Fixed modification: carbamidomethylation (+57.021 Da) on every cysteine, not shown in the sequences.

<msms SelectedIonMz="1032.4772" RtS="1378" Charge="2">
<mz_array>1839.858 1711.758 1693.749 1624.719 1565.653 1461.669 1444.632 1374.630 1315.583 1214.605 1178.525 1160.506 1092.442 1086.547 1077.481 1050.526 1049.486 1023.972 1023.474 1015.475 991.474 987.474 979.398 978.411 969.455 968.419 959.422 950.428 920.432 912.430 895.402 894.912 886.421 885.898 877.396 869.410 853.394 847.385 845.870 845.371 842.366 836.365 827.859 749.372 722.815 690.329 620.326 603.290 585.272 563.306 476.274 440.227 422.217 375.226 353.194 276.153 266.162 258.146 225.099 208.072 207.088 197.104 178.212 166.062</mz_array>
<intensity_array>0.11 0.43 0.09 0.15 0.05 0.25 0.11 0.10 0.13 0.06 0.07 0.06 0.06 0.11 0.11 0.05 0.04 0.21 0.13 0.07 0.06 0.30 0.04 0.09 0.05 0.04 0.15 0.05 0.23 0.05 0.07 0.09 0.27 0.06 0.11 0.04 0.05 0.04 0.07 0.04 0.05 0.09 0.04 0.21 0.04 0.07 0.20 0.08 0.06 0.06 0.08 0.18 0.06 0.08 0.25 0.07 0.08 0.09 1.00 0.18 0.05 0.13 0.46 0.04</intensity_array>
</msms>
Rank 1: SHKSYSCQVTHEGSTVEK (confidence 0.99)
Molecular formula: C85H134N26O32S | Monoisotopic mass: 2062.9378 Da | Precursor mass error: +1.0 ppm | Matched intensity: 82% | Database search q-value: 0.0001
Peak assignments:
  225.099 b2
  1711.758 y15
  987.474 y9
  886.421 y8
  353.194 b3
  1461.669 y13
  920.432 y16^2
  749.372 y7
  1023.972 parent-NH3^2
  620.326 y6
  440.227 b4
  1624.719 y14
  959.422 b17^2
  197.104 a2
  1315.583 b11
  1023.474 parent-H2O^2
  1086.547 y10
  1839.858 y16
  1444.632 b12
  1077.481 b9
  1374.630 y12
  1693.749 y15-H2O
  258.146 y2-H2O
  894.912 b16^2
  978.411 b8
  836.365 b15-H2O^2
  266.162 internal HK
  603.290 b5
  476.274 y4
  375.226 y3
  276.153 y2
  1178.525 b10
  690.329 b6
  845.870 b15^2 M+1
  422.217 b4-H2O
  563.306 y5
  1160.506 b10-H2O
  585.272 b5-H2O
  885.898 b16-H2O^2
  1214.605 y11
  950.428 b17-H2O^2
  969.455 y9-H2O
  207.088 b2-H2O
  845.371 b15^2
  869.410 y8-NH3
  1049.486 a9
  847.385 y15-H2O^2
  722.815 b12^2

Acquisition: Biological source: Macaca mulatta. Experimental condition: material: depleted plasma; health: cortical injury of primary motor cortex; time: 14 days after injury (before second infusion). Protease used: trypsin. The fragmentation method was HCD, and the measurements were made on Orbitrap Fusion Lumos.